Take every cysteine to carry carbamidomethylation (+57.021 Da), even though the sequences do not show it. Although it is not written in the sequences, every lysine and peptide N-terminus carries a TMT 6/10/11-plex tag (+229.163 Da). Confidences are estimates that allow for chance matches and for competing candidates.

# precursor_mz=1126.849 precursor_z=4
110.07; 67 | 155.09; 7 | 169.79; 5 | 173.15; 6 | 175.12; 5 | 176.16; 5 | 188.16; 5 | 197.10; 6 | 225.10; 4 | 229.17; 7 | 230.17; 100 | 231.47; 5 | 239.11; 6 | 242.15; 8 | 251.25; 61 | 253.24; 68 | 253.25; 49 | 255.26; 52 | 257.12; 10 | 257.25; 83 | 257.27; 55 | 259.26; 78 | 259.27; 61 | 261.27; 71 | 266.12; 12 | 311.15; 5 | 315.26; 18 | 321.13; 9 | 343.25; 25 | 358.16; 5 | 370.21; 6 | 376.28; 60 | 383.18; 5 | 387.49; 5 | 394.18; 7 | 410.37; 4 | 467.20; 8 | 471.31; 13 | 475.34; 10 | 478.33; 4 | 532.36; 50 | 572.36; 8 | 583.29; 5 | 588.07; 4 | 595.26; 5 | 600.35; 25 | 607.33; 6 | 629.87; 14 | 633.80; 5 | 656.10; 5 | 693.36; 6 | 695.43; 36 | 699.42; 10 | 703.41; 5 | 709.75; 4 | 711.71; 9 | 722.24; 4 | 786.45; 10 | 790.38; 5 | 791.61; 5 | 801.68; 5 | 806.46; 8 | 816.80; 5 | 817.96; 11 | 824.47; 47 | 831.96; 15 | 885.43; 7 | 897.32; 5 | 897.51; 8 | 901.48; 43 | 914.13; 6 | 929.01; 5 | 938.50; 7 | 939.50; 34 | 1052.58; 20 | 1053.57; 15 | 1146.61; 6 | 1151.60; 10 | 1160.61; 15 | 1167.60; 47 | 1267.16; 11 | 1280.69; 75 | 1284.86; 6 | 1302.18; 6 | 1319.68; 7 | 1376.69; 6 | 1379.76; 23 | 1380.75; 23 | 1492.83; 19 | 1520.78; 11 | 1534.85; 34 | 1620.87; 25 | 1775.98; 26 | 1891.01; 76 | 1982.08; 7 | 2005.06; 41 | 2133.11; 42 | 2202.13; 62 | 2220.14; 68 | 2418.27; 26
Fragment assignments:
- y(1) +K, 376.28
- y(2) +V, 475.34
- y(3) +G, 532.36
- y(4) +Y, 695.43
- y(5) +E, 824.47
- y(6) +D, 939.50
- y(7) +I, 1052.58
- y(8) +D, 1167.60
- y(9) +I, 1280.69
- y(10) +V, 1379.76
- y(11) +L, 1492.83
- b(1) +I, 343.25
- b(2) +Q, 471.31
- b(3) +E, 600.35
- b(4) +V, 699.42
- b(5) +S, 786.45
- b(6) +D, 901.48
- b(7)++ +K, 629.87
- b(8)++ +F, 703.41
- b(9) +E, 1534.85
- b(10)++ +Q, 831.96
- b(11) +I, 1775.98
- b(12) +D, 1891.01
- b(13) +N, 2005.06
- b(14) +Q, 2133.11
- b(15) +S, 2220.14
- b(17) +VV, 2418.27
- b(26)+++, 1151.60
- y(5)-H2O, 806.46
- b(15)-H2O, 2202.13
- a(1), 315.26
- a(3), 572.36
- SH-CO internal, 197.10
- SH internal, 225.10
- QI internal, 242.15
- QQ internal, 257.12
- HQ internal, 266.12
- IDE internal, 358.16
- QQL internal, 370.21
- HQQ internal, 394.18
- NSHQ internal, 467.20
- Imm-H, 110.07
- intact tag, 230.17
Peptide call: IQEVSDKFEQIDNQSVVNSHQQLVIDIDEYGVK, probability 0.99
Formula: C190[13C]12H322N47[15N]3O65; Share of listed intensity explained: 57%; Bonds covered: 27 of 32; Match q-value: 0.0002; Source protein: Uncharacterized protein (MGAL_10B050894, A0A8B6H2S7); Protein positions: 279-311; Species: Mytilus galloprovincialis; Observed mass: 4503.367 Da; Stretches of unproven order: N18-Q22

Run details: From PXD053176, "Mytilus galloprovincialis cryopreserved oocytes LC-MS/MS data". The biological source of the sample is Mytilus galloprovincialis. Sample details: material: oocytes; multiplexed conditions: seawater control, DMSO 1.5 M, ethylene glycol 1.5 M, each cryoprotectant with flash freezing or monitored slow freezing; fraction: 5. Digested with trypsin. Measured on LTQ Orbitrap Elite.